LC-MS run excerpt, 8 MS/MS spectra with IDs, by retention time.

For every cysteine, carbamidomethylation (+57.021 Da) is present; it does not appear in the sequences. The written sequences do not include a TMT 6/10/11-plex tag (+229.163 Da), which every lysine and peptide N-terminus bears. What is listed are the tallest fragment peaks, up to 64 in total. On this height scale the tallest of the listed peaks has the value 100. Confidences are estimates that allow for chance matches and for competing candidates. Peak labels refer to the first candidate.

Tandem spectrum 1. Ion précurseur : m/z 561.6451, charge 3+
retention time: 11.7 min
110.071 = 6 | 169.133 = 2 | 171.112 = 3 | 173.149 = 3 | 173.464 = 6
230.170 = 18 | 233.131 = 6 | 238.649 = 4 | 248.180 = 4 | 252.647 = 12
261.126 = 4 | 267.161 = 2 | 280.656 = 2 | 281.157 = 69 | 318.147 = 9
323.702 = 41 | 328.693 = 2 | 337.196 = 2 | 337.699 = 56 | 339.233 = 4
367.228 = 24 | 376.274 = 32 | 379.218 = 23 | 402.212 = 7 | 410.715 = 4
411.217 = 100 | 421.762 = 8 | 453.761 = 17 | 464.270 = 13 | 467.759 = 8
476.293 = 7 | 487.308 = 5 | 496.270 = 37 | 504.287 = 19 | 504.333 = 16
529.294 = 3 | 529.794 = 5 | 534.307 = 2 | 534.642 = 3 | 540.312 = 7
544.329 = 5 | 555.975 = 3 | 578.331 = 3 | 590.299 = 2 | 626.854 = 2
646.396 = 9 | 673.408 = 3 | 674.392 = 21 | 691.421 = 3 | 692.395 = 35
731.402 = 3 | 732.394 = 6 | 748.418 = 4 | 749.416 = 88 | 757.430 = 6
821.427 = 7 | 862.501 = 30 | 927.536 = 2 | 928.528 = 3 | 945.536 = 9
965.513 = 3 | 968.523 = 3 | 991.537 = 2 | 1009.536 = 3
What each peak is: 376.274 y1 +K | 504.333 y2 +Q | 692.395 y4 +MG | 749.416 y5 +G | 862.501 y6 +I | 1009.536 y7 +M(+15.99) | 367.228 b1 +H | 504.287 b2 +H | 252.647 b2++ | 281.157 b3++ +G | 674.392 b4 +I | 337.699 b4++ | 821.427 b5 +M(+15.99) | 411.217 b5++ | 467.759 b6++ +I | 991.537 b7 +G | 496.270 b7++ | 590.299 b9++ +MG | 487.308 y2-NH3 | 544.329 y3-NH3 | 732.394 y5-NH3 | 945.536 y7-CH4SO | 328.693 b4-H2O++ | 757.430 b5-CH4SO | 402.212 b5-H2O++ | 927.536 b7-CH4SO | 339.233 a1 | 476.293 a2 | 646.396 a4 | 540.312 precursor-CH4SO+++ | 171.112 int(GI) | 233.131 int(IM(+15.99)-CO) | 261.126 int(IM(+15.99)) | 318.147 int(GIM(+15.99)) | 110.071 imm. H | 230.170 intact tag
Sequence: HHGIM(+15.99)IGMGQK 99%

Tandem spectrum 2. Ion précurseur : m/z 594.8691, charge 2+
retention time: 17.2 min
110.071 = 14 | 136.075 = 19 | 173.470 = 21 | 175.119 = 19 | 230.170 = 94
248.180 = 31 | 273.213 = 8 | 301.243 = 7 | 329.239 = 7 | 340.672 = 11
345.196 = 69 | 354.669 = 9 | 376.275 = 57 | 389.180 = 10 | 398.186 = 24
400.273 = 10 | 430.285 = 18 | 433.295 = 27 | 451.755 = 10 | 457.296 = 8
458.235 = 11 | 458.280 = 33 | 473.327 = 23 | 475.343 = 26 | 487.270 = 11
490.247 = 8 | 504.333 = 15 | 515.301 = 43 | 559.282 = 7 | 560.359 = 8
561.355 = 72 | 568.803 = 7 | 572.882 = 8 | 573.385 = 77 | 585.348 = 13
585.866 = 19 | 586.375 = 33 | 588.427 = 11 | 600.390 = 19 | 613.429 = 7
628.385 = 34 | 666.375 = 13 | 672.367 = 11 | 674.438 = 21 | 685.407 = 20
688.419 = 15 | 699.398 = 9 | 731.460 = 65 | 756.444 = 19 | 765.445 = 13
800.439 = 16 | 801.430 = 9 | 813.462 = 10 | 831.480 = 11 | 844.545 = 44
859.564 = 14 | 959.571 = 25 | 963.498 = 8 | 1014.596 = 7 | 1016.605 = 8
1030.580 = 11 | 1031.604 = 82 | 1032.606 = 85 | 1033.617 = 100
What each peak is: 376.275 y1 +K | 433.295 y2 +G | 504.333 y3 +A | 561.355 y4 +G | 674.438 y5 +I | 731.460 y6 +G | 844.545 y7 +I | 345.196 b1 +D | 458.280 b2 +I | 515.301 b3 +G | 628.385 b4 +I | 685.407 b5 +G | 756.444 b6 +A | 813.462 b7 +G | 430.285 a2 | 600.390 a4 | 585.866 precursor-H2O++ | 230.170 intact tag
Sequence: DIGIGAGK 99%

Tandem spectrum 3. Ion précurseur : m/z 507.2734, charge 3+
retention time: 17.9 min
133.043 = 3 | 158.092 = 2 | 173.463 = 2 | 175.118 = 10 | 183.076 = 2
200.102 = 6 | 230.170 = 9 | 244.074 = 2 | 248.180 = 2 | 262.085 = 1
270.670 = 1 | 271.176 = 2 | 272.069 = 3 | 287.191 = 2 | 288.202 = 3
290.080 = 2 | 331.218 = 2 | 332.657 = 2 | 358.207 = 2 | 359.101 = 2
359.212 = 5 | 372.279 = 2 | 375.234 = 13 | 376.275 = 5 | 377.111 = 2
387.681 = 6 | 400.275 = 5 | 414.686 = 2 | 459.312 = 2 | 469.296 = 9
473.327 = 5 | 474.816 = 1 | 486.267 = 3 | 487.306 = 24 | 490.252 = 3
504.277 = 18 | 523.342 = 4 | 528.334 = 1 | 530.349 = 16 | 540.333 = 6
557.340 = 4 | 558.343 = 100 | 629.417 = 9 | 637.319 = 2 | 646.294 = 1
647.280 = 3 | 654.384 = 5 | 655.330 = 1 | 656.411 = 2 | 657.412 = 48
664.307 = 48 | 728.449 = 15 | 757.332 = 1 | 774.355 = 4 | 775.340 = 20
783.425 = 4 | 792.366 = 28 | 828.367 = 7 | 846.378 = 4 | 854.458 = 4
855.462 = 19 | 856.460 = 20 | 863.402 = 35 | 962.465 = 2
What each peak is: 175.118 y1 +R | 288.202 y2 +L | 375.234 y3 +S | 504.277 y4 +E | 664.307 y5 +C | 332.657 y5++ | 792.366 y6 +Q | 863.402 y7 +A | 962.465 y8 +V | 287.191 b1 +G | 400.275 b2 +L | 487.306 b3 +S | 558.343 b4 +A | 657.412 b5 +V | 728.449 b6 +A | 158.092 y1-NH3 | 271.176 y2-NH3 | 358.207 y3-NH3 | 486.267 y4-H2O | 646.294 y5-H2O | 647.280 y5-NH3 | 774.355 y6-H2O | 775.340 y6-NH3 | 387.681 y6-H2O++ | 846.378 y7-NH3 | 469.296 b3-H2O | 540.333 b4-H2O | 372.279 a2 | 459.312 a3 | 530.349 a4 | 629.417 a5 | 200.102 int(AQ) | 262.085 int(CE-CO) | 272.069 int(CE-H2O) | 290.080 int(CE) | 359.101 int(CES-H2O) | 377.111 int(CES) | 133.043 imm. C(cam) | 230.170 intact tag
Sequence: GLSAVAQCESLR 99%

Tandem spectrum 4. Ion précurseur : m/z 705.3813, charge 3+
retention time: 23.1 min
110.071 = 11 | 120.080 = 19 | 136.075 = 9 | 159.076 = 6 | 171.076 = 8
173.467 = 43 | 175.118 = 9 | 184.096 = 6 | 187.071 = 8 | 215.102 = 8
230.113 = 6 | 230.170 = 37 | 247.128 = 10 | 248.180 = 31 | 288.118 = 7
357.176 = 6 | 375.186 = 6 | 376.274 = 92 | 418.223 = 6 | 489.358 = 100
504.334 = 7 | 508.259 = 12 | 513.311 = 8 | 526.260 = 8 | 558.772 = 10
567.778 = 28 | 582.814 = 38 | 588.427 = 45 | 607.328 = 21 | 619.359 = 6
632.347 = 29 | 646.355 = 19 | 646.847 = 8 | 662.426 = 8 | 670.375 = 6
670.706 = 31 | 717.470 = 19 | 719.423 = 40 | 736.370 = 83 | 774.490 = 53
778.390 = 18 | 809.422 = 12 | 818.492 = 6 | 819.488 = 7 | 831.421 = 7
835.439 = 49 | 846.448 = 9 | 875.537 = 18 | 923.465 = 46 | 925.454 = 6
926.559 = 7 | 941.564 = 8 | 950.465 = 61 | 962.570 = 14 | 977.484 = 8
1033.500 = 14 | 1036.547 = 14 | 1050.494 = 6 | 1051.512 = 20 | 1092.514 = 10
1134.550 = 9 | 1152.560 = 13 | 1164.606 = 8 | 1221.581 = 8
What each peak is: 376.274 y1 +K | 489.358 y2 +L | 588.427 y3 +V | 717.470 y4 +E | 774.490 y5 +G | 875.537 y6 +T | 962.570 y7 +S | 508.259 b2 +YD | 607.328 b3 +V | 736.370 b4 +E | 835.439 b5 +V | 950.465 b6 +D | 1051.512 b7 +T | 1152.560 b8 +T | 1033.500 b7-H2O | 1134.550 b8-H2O | 1221.581 b9-H2O | 159.076 int(TG) | 187.071 int(GE) | 215.102 int(DV) | 288.118 int(TGE) | 136.075 imm. Y | 230.170 intact tag
Sequence: YDVEVDTTSTGEVLK 99%

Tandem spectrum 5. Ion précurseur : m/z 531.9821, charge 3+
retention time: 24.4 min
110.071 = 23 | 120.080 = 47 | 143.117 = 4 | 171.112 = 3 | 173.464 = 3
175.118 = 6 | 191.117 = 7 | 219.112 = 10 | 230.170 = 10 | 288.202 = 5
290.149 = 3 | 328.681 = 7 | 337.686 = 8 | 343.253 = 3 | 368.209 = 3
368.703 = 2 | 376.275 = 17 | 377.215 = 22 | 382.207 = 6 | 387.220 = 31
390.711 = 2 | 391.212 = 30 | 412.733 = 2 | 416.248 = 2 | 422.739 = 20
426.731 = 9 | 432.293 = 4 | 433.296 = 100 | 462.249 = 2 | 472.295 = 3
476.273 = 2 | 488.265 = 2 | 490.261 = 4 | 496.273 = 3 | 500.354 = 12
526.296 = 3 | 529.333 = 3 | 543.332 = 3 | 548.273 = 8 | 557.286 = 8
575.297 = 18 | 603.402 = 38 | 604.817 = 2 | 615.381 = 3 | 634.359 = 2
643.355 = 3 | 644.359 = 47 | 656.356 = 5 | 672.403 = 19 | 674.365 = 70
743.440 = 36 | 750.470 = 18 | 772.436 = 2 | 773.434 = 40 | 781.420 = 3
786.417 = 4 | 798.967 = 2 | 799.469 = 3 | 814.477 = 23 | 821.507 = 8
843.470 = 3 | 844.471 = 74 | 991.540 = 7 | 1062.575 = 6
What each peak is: 376.275 y1 +K | 433.296 y2 +G | 603.402 y4 +AV | 750.470 y5 +F | 821.507 y6 +A | 488.265 b3 +NGS | 575.297 b4 +S | 674.365 b5 +V | 773.434 b6 +V | 844.471 b7 +A | 991.540 b8 +F | 1062.575 b9 +A | 557.286 b4-H2O | 656.356 b5-H2O | 143.117 int(VA-CO) | 171.112 int(VA) | 191.117 int(AF-CO) | 219.112 int(AF) | 290.149 int(AFA) | 120.080 imm. F | 230.170 intact tag
Sequence: NGSSVVAFAVGK 99%
Apparently also in the isolation window: IWDHAAGDLIVR, charge 3, m/z 532.30; its peaks: 175.118 y1 | 500.354 y4 | 529.333 b2 | 615.381 y5 | 644.359 b3 | 672.403 y6 | 743.440 y7 | 781.420 b4 | 814.477 y8

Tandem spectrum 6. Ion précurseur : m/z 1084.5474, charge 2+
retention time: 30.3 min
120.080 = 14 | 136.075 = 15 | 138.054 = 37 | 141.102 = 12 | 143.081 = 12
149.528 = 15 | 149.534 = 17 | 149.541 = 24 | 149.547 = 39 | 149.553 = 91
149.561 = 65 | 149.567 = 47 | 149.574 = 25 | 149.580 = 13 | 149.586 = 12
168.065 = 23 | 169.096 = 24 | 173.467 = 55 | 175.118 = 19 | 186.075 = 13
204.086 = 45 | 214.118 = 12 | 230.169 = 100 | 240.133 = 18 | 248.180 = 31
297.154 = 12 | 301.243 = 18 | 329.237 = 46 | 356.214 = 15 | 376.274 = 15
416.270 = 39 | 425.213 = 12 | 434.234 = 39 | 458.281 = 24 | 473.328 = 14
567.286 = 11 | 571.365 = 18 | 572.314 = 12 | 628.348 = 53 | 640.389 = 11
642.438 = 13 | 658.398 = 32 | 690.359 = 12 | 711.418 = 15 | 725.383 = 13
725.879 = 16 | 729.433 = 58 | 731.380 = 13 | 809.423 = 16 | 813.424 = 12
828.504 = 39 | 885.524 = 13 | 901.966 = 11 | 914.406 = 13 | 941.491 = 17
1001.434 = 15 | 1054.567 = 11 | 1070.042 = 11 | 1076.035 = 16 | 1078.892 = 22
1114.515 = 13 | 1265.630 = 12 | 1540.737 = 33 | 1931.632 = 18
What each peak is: 175.118 y1 +R | 434.234 y4 +STA | 914.406 y8 | 1001.434 y9 +S | 1114.515 y10 +L | 1540.737 y14 | 329.237 b1 +V | 416.270 b2 +S | 628.348 b4 +PD | 813.424 b6 +GQ | 941.491 b7 +Q | 1054.567 b8 +L | 301.243 a1 | 1076.035 precursor-NH3++ | 136.075 imm. Y | 230.169 intact tag
Sequence: VSPDGQQLLSYAMDSTAR 99%

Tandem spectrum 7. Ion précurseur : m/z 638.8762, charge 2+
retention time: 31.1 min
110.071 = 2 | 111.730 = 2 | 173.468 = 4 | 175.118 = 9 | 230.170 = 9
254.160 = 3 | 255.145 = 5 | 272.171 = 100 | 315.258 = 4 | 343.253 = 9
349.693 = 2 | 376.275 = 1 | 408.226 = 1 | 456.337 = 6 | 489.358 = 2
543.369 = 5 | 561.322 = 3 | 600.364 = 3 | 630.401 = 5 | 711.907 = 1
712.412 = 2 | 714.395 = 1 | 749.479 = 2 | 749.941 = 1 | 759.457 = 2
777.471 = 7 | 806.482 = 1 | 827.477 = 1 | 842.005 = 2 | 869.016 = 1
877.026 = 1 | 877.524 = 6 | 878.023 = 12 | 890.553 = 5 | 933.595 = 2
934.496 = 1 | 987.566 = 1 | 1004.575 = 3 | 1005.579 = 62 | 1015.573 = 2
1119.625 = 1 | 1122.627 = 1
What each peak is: 175.118 y1 +R | 272.171 y2 +P | 934.496 y8 | 343.253 b1 +I | 456.337 b2 +L | 543.369 b3 +S | 630.401 b4 +S | 777.471 b5 +F | 890.553 b6 +I | 1005.579 b7 +D | 254.160 y2-H2O | 255.145 y2-NH3 | 759.457 b5-H2O | 987.566 b7-H2O | 315.258 a1 | 749.479 a5 | 230.170 intact tag
Sequence: ILSSFIDPR 99%

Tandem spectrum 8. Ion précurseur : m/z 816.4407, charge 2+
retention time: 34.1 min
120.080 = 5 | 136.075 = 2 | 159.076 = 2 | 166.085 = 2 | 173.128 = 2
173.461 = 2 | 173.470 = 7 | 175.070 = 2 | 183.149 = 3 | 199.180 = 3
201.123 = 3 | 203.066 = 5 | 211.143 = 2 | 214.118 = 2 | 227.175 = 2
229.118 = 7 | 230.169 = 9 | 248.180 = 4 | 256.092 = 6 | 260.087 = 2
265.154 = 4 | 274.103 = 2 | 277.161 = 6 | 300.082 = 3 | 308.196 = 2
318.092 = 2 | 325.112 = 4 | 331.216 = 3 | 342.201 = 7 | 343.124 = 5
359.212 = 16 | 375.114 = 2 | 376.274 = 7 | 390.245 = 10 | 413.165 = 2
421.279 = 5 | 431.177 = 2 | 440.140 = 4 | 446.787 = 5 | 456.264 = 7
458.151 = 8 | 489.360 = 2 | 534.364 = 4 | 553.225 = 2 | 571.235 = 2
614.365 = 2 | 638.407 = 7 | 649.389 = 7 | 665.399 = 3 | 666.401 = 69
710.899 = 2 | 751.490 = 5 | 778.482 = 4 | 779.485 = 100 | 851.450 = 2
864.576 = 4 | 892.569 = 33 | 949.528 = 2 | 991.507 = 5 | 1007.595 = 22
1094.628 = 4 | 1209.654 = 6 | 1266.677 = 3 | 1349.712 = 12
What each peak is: 166.085 y1 +F | 265.154 y2 +V | 359.212 b1 +E | 456.264 b2 +P | 666.401 b4 +PI | 779.485 b5 +L | 892.569 b6 +I | 1007.595 b7 +D | 1094.628 b8 +S | 1209.654 b9 +D | 1266.677 b10 +G | 1349.712 b11-H2O | 331.216 a1 | 638.407 a4 | 751.490 a5 | 864.576 a6 | 159.076 int(GT) | 173.128 int(TV-CO) | 175.070 int(DS-CO) | 183.149 int(PI-CO) | 199.180 int(IL-CO) | 201.123 int(TV) | 203.066 int(DS) | 211.143 int(PI) | 227.175 int(IL) | 229.118 int(ID) | 256.092 int(DGT-H2O) | 260.087 int(SDG) | 274.103 int(DGT) | 300.082 int(DSD-H2O) | 308.196 int(PPI) | 318.092 int(DSD) | 342.201 int(LID) | 375.114 int(DSDG) | 421.279 int(PPIL) | 431.177 int(IDSD) | 534.364 int(PPILI) | 649.389 int(PPILID) | 120.080 imm. F | 230.169 intact tag
Sequence: EPPILIDSDGTVF 99%

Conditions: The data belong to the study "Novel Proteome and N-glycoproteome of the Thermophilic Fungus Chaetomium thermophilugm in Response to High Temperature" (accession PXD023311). The sample derives from Thermochaetoides thermophila. Conditions of this sample: strain: CGMCC 3.17990; material: mycelium; medium: CCM medium; time: 3 days growth; temperature: 30, 50 and 55 °C mixed in one TMT set; fraction: 6. The proteins underwent trypsin digestion. The fragmentation method was HCD, and the measurements were made on Q Exactive Plus.